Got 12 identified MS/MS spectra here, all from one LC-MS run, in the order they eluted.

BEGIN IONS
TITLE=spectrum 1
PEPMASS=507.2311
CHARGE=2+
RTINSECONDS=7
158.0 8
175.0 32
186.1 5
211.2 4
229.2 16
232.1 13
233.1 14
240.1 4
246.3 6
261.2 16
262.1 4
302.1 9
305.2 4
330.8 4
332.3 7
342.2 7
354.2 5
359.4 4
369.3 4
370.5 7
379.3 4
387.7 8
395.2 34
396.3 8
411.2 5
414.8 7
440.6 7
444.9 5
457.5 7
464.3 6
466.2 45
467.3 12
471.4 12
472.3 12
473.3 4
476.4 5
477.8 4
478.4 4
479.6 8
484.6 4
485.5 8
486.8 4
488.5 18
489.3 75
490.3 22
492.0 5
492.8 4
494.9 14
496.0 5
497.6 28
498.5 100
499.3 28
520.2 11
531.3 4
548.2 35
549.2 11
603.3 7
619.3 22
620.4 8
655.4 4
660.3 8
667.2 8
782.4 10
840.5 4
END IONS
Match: [-17.0265]-QQNGHAYGR (secure, 99%)
Explained intensity: 47%; Bonds covered: 7 of 8; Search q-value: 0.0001; Protein: Uncharacterized protein (Tb10.70.6600, Q38C96); Location: 180-188; Measured neutral mass: 1012.448 Da; Residues the ladder does not order: Q1-Q2
Annotated peaks:
parent-H2O 2+	498.5
y4	466.2
b5	548.2
y3	395.2
y1	175.0
b6	619.3
y2	232.1
y4 isotope	467.3
b5 isotope	549.2
a5	520.2
b7	782.4
y5 2+	302.1
b6 isotope	620.4
y1-NH3	158.0
y3 isotope	396.3
y6	660.3
y5	603.3
b4	411.2
b3	354.2
b2	240.1

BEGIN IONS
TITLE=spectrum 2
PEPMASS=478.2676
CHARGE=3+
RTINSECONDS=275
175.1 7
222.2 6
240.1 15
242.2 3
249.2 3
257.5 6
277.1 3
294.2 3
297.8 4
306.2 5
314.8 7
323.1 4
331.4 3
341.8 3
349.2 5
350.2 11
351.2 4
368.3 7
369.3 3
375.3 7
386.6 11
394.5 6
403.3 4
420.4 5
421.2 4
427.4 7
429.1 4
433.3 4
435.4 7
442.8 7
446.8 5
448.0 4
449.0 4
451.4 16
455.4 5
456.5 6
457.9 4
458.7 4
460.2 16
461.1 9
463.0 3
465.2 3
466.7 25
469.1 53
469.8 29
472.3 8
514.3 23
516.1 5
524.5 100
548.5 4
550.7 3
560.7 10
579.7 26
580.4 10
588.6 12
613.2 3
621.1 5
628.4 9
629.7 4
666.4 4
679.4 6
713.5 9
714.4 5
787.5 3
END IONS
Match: EKQPPPKNPLER (secure, 99%)
Explained intensity: 42%; Bonds covered: 6 of 11; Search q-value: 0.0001; Protein: Large ribosomal subunit protein uL29m (Tb09.160.5240, Q38EM7); Location: 263-274; Measured neutral mass: 1431.781 Da; Residues the ladder does not order: E1-K2, P6-K7, P9-E11
Annotated peaks:
y9 2+	524.5
y4	514.3
b8-H2O 2+	451.4
b8 2+	460.2
b2-H2O	240.1
y10 2+	588.6
y9 3+	350.2
b5	580.4
y5	628.4
parent-H2O 3+	472.3
y1	175.1
y7 2+	427.4
b3-H2O	368.3
b7 2+	403.3
b7-H2O	787.5
b4-H2O	465.2

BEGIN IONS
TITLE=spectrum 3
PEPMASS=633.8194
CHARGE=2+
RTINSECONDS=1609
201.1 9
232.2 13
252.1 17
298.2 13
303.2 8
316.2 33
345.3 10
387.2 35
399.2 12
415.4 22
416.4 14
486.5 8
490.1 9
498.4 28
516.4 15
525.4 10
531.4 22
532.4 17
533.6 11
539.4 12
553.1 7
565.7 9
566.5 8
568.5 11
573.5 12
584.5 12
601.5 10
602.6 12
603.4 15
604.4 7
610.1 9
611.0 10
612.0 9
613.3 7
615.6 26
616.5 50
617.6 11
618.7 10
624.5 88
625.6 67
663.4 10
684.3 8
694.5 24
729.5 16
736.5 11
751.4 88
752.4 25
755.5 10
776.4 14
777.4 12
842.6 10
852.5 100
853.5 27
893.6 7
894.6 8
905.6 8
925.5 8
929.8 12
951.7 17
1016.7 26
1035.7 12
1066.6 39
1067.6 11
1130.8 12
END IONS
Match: VTDVTGYDALGR (secure, 99%)
Explained intensity: 56%; Bonds covered: 10 of 11; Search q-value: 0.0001; Protein: FAD/NAD(P)-binding domain-containing protein (Tb07.5F10.130, Q57UR1); Location: 246-257; Measured neutral mass: 1265.624 Da; Residues the ladder does not order: G11-R12
Annotated peaks:
y8	852.5
y7	751.4
parent-H2O 2+	624.5
y10	1066.6
a4	387.2
b3	316.2
b5-H2O	498.4
y8 isotope	853.5
y7 isotope	752.4
y6	694.5
b4	415.4
y5	531.4
y9	951.7
b5	516.4
y4	416.4
b3-H2O	298.2
y2	232.2
y11 2+	584.5
b10	1035.7
b6	573.5
y10 isotope	1067.6
b7	736.5
y3	345.3
b2	201.1

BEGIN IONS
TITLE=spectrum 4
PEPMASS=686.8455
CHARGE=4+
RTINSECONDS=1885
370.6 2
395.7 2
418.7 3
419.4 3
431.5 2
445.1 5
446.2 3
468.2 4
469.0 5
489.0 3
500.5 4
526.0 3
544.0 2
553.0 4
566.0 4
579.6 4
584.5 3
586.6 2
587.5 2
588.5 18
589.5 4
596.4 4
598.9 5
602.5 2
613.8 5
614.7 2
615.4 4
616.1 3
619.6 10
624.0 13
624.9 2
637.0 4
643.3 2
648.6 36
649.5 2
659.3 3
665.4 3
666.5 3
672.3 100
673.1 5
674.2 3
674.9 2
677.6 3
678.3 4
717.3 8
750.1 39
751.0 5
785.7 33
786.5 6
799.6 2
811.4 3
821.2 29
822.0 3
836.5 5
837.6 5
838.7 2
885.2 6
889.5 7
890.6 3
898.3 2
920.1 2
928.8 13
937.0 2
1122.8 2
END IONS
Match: GEQHGSPPVSQAAPELTEQLVDNGKR (probable, 90%)
Explained intensity: 56%; Bonds covered: 6 of 25; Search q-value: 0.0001; Protein: Treble clef zinc finger domain-containing protein (Tb10.61.3110, Q388L7); Location: 132-157; Measured neutral mass: 2743.353 Da; Residues the ladder does not order: G1-S6, P7-V9, S10-Q11, E15-R26
Annotated peaks:
b14 2+	672.3
y13 2+	750.1
y14 2+	785.7
y15 2+	821.2
b12 2+	588.5
b13 2+	624.0
y17 2+	928.8
y17 3+	619.6
b9	889.5
b6	596.4
b9 isotope	890.6

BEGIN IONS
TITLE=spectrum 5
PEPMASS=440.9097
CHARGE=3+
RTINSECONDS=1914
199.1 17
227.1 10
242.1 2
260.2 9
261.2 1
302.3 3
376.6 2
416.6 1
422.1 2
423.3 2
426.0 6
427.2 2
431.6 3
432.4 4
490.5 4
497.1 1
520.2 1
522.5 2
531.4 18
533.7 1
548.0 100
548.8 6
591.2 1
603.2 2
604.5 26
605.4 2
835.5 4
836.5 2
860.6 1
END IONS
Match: LLDEATRFDLK (secure, 99%)
Explained intensity: 80%; Bonds covered: 5 of 10; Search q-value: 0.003; Protein: Pentacotripeptide-repeat region of PRORP domain-containing protein (Tb11.02.5120, Q384U4); Location: 407-417; Measured neutral mass: 1319.707 Da; Residues the ladder does not order: A5-D9, L10-K11
Annotated peaks:
y9 2+	548.0
y10 2+	604.5
b9 2+	531.4
a2	199.1
b2	227.1
y2	260.2
y7 2+	426.0
y8 2+	490.5

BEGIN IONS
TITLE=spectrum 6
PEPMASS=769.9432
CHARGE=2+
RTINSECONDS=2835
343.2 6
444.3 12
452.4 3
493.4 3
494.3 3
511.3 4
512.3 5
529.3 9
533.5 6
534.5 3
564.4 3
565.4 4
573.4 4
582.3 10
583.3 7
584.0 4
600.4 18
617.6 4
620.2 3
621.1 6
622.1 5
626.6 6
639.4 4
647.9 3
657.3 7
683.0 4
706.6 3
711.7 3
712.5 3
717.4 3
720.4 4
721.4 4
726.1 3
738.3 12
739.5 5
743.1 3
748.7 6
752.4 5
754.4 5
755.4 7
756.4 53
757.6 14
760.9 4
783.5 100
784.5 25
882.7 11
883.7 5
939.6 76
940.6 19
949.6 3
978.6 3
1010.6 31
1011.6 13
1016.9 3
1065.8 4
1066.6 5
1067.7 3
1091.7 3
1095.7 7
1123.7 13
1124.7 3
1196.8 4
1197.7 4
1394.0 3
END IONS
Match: SSLQLAGVPLETPVK (secure, 99%)
Explained intensity: 74%; Bonds covered: 9 of 14; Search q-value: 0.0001; Protein: Uncharacterized protein (Tb06.4M18.830, Q584R8); Location: 281-295; Measured neutral mass: 1537.872 Da; Residues the ladder does not order: L3-Q4, P9-L10, P13-K15
Annotated peaks:
y7	783.5
y9	939.6
b8	756.4
y10	1010.6
y7 isotope	784.5
y9 isotope	940.6
b6	600.4
b8 isotope	757.6
y11	1123.7
y10 isotope	1011.6
y4	444.3
y8	882.7
b6-H2O	582.3
b5	529.3
b11	1095.7
b7	657.3
y3	343.2
y8 isotope	883.7
b5-NH3	512.3
b12	1196.8
y13 2+	683.0
b7-H2O	639.4
b5-H2O	511.3
y5	573.4
b12 isotope	1197.7
y11 isotope	1124.7
b10-NH3	949.6

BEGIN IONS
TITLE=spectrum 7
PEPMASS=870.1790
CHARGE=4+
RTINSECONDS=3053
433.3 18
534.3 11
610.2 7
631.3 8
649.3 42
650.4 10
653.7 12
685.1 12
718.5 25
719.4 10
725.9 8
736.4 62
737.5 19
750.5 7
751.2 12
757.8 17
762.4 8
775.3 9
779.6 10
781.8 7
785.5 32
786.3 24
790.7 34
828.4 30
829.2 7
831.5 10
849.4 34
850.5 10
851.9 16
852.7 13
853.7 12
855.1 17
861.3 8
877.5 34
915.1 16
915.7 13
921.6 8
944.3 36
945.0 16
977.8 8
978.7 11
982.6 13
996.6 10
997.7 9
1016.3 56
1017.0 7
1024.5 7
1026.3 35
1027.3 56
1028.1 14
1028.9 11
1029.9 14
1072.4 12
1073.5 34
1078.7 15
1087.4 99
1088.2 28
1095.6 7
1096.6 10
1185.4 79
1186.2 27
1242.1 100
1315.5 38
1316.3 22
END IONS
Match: FAANEVDKPSSIIYHEQDGAPVLFISDTGNSR (probable, 90%)
Explained intensity: 49%; Bonds covered: 9 of 31; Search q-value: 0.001; Protein: Flagellum-adhesion glycoprotein (Tb08.10J17.170, Q581C1); Location: 155-186; Measured neutral mass: 3476.687 Da; Residues the ladder does not order: F1-A20, G29-R32
Annotated peaks:
b20 2+ or y30 3+	1087.4
b22 2+	1185.4
y7	736.4
b28 3+	1016.3
y6	649.3
b24 2+	1315.5
y8	849.4
b22 3+	790.7
b24 3+	877.5
b23 3+	828.4
y7-H2O	718.5
y7 isotope	737.5
y4	433.3
b21 3+	757.8
b25 3+	915.1
y27 3+ or b27 3+	982.6
y12 2+	653.7
y5	534.3
y9	996.6
y7-H2O isotope	719.4
y8 isotope	850.5
y8-H2O	831.5
y6 isotope	650.4
y6-H2O	631.3

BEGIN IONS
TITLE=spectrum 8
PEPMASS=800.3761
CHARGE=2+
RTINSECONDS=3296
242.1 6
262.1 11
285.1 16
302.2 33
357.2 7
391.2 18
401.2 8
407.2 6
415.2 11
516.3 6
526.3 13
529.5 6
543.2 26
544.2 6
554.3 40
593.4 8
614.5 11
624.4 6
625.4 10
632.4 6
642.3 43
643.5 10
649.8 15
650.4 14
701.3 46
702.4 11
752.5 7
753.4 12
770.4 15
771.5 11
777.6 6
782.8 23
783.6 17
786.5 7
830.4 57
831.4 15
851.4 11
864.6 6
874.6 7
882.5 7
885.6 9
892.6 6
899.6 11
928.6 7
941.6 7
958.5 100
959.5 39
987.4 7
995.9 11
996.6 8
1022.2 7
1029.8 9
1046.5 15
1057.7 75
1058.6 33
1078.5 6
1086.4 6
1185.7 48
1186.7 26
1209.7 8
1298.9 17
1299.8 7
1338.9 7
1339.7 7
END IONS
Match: WDIQVQEFYESR (secure, 99%)
Explained intensity: 77%; Bonds covered: 9 of 11; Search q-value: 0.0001; Protein: Uncharacterized protein (Tb11.01.6620, Q381T7); Location: 414-425; Measured neutral mass: 1598.738 Da; Residues the ladder does not order: W1-D2, S11-R12
Annotated peaks:
y7	958.5
y8	1057.7
y6	830.4
y9	1185.7
y5	701.3
b5	642.3
y4	554.3
y7 isotope	959.5
b2	302.2
y8 isotope	1058.6
b4	543.2
y9 isotope	1186.7
y3	391.2
y10	1298.9
b8	1046.5
y10 2+	649.8
y6 isotope	831.4
b6	770.4
b4-NH3	526.3
b6-NH3	753.4
y2	262.1
b3	415.2
a5	614.5
y5 isotope	702.4
b7	899.6
b5-NH3	625.4
b9	1209.7
y9 2+	593.4
y10 isotope	1299.8
b10	1338.9
b10 isotope	1339.7
b6-H2O	752.5
b7-NH3	882.5
y7-NH3	941.6
b5-H2O	624.4
b4 isotope	544.2
y8 2+	529.5

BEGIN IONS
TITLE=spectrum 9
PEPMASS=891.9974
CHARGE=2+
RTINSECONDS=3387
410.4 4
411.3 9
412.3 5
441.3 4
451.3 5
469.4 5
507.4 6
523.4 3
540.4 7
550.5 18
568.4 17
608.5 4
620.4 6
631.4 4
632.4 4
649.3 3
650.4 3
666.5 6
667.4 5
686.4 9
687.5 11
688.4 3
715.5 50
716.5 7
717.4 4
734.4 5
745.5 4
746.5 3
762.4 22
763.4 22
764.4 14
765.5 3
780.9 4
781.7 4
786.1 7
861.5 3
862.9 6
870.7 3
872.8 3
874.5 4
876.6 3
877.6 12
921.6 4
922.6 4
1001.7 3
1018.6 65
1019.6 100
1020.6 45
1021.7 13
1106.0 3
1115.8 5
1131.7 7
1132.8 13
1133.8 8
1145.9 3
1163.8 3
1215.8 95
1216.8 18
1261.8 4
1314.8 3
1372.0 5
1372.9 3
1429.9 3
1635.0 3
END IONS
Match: LVAGAGVPQLSAVLAC[+57.0215]TR (probable, 90%)
Explained intensity: 32%; Bonds covered: 7 of 17; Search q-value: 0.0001; Protein: Inosine-5'-monophosphate dehydrogenase (Tb05.1P6.110, Q57ZS7); Location: 322-339; Measured neutral mass: 1781.980 Da; Residues the ladder does not order: L1-V2, A3-A5, P8-L10, S11-V13, A15-R18
Annotated peaks:
y11	1215.8
b7-H2O	550.5
y11 isotope	1216.8
b7	568.4
y8	877.6
y13 2+	686.4
a7	540.4
y16 2+	786.1
y5	620.4
y4	507.4
y13	1372.0
b5	412.3
b6	469.4
b6-H2O	451.3
a6	441.3
y11 2+	608.5
y13 isotope	1372.9
y12	1314.8
b13	1163.8

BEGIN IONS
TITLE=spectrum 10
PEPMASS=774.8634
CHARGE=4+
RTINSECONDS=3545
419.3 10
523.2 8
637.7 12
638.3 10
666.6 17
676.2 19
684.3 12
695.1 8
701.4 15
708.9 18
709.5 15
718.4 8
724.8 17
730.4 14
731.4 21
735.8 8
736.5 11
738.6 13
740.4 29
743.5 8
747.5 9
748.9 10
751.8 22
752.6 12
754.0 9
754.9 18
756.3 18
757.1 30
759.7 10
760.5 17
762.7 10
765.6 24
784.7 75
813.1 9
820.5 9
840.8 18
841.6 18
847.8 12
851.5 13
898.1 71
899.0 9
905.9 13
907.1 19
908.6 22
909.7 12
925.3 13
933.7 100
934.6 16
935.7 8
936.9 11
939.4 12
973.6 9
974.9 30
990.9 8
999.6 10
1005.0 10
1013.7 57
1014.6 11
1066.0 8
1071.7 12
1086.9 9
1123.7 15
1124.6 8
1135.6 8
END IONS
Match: KPVYSYLGYC[+57.0215]ANIPGYDWTQHWSYK (secure, 99%)
Explained intensity: 40%; Bonds covered: 8 of 24; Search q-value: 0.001; Protein: Mitochondrial processing peptidase, beta subunit, putative (Tb05.28F8.230, Q57W51); Location: 462-486; Measured neutral mass: 3095.424 Da; Residues the ladder does not order: K1-L7, P14-D17, W18-K25
Annotated peaks:
y15 2+	933.7
y12 2+	784.7
y14 2+	898.1
y16 2+	1013.7
b13 2+	765.6
b8	908.6
y13 2+	840.8
b12 2+	708.9
y18 2+	1123.7
b7	851.5
b9	1071.7
b8 isotope	909.7
y8	1135.6
y18-H2O 3+	743.5

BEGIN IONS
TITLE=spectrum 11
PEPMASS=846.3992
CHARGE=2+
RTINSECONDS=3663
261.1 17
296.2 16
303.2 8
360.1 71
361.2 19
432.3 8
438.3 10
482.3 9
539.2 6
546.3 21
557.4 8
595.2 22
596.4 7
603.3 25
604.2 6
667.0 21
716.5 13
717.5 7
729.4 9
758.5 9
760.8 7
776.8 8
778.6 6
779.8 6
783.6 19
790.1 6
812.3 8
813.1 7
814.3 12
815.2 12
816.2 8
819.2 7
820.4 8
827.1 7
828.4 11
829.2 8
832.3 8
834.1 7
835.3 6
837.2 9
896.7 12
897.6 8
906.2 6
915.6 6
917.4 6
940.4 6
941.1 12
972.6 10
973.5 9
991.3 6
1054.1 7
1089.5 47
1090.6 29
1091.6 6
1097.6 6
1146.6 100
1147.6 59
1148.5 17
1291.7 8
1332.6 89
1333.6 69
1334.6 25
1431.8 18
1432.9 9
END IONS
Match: M[+15.9949]LVWGPFSYYEQR (secure, 99%)
Explained intensity: 66%; Bonds covered: 8 of 12; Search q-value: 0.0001; Protein: AMP-dependent synthetase/ligase domain-containing protein (Tb06.4M18.120, Q584V5); Location: 241-253; Measured neutral mass: 1690.784 Da; Residues the ladder does not order: M1-L2, P6-S8, Q12-R13
Annotated peaks:
y9	1146.6
y10	1332.6
b3	360.1
y10 isotope	1333.6
y9 isotope	1147.6
y8	1089.5
y8 isotope	1090.6
b5	603.3
y4	595.2
y10 2+	667.0
b4	546.3
b3 isotope	361.2
y11	1431.8
b2	261.1
y11 2+	716.5
y6-NH3	828.4
y5	758.5
parent-H2O 2+	837.2
y11 isotope	1432.9
y2	303.2
y6-NH3 isotope	829.2
y3	432.3
y4 isotope	596.4
b5 isotope	604.2
b9	1097.6

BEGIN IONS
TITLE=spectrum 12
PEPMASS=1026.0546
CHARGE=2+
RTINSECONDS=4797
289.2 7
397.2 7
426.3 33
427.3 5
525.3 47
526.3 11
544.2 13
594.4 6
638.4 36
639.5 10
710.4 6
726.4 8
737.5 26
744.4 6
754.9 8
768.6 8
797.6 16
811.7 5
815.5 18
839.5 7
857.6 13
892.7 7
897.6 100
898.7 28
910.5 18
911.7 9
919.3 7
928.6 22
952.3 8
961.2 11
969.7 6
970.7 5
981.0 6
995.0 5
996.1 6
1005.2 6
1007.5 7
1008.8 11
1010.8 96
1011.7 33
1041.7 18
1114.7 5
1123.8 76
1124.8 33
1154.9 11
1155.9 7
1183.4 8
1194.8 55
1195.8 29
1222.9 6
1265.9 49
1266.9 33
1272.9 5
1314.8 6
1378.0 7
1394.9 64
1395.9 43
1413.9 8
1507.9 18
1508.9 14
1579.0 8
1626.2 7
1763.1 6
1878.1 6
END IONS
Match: LTEEAIEAALLC[+57.0215]VLVHNR (secure, 99%)
Explained intensity: 81%; Bonds covered: 15 of 17; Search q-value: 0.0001; Protein: Uncharacterized protein (Tb11.18.0009, Q386U1); Location: 453-470; Measured neutral mass: 2050.095 Da; Residues the ladder does not order: N17-R18
Annotated peaks:
y7	897.6
y8	1010.8
y9	1123.8
y12	1394.9
y10	1194.8
y11	1265.9
y4	525.3
y12 isotope	1395.9
y5	638.4
y3	426.3
y11 isotope	1266.9
y8 isotope	1011.7
y9 isotope	1124.8
y10 isotope	1195.8
y7 isotope	898.7
y6	737.5
b9	928.6
y13	1507.9
b9-H2O	910.5
b10	1041.7
b5	544.2
b8	857.6
b11	1154.9
b9-H2O isotope	911.7
y14	1579.0
b7-H2O	768.6
b13	1413.9
y2	289.2
b11 isotope	1155.9
b8-H2O	839.5
y16 2+	919.3
b16	1763.1
y17 2+	969.7
b12	1314.8
y3 isotope	427.3

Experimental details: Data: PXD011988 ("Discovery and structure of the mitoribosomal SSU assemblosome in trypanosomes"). Organism: Trypanosoma brucei brucei TREU927. Affinity-purified small subunit assembly intermediate of the Trypanosoma brucei mitochondrial ribosome was analysed by LC-MS/MS to inventory mitoribosomal proteins and maturation factors. The inventory supported a cryo-EM structure. No comparison groups are designed. Conditions of this sample: strain: TREU927; material: affinity-purified mitoribosomal small subunit assembly intermediate. Enzyme: trypsin. Instrument used: LTQ Orbitrap Elite. Fragment m/z values are accurate only to about 0.5.